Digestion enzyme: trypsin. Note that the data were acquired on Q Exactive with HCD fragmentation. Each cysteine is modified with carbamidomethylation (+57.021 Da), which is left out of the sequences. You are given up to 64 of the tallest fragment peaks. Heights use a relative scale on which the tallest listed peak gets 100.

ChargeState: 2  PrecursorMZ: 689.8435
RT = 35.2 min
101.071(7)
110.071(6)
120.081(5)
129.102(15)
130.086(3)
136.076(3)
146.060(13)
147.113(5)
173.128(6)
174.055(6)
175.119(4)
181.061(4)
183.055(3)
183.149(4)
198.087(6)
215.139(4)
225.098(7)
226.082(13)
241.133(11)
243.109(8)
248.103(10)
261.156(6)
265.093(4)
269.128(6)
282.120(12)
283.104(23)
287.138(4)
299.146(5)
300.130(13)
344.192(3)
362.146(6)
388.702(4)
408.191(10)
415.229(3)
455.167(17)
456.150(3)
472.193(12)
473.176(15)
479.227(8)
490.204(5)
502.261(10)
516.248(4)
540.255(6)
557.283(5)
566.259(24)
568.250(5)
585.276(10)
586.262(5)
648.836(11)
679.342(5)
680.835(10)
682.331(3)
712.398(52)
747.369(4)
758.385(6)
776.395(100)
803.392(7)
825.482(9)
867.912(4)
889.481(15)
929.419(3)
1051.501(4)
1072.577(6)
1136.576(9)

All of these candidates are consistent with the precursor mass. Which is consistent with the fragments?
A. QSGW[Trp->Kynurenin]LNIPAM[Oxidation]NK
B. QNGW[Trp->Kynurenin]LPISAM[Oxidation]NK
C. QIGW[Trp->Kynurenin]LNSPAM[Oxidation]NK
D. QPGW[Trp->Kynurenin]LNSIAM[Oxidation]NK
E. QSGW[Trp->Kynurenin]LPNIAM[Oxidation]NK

Choose B, QNGW[Trp->Kynurenin]LPISAM[Oxidation]NK.

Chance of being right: 90%
Fragment annotation: y1 = 147.113; y2 = 261.156; y3 = 408.191; y4 = 479.227; y5 = 566.259; y6 = 679.342; y7 = 776.395; y7^2 = 388.702; y8 = 889.481; y10 = 1136.576; b2 = 243.109; b3 = 300.130; b4 = 490.204; y1-H2O = 129.102; y1-NH3 = 130.086; y3-CH4SO = 344.192; y4-CH4SO = 415.229; y5-CH4SO = 502.261; y7-CH4SO = 712.398; y7-H2O = 758.385; y8-CH4SO = 825.482; y10-CH4SO = 1072.577; b2-H2O = 225.098; b2-NH3 = 226.082; b3-H2O = 282.120; b3-NH3 = 283.104; b4-H2O = 472.193; b4-NH3 = 473.176; b5-H2O = 585.276; b5-NH3 = 586.262; b6-H2O = 682.331; a1 = 101.071; p-H2O^2 = 680.835; int(GW[Trp->Kynurenin]) = 248.103; int(NGW[Trp->Kynurenin]) = 362.146; int(PISAM[Oxidation]) = 516.248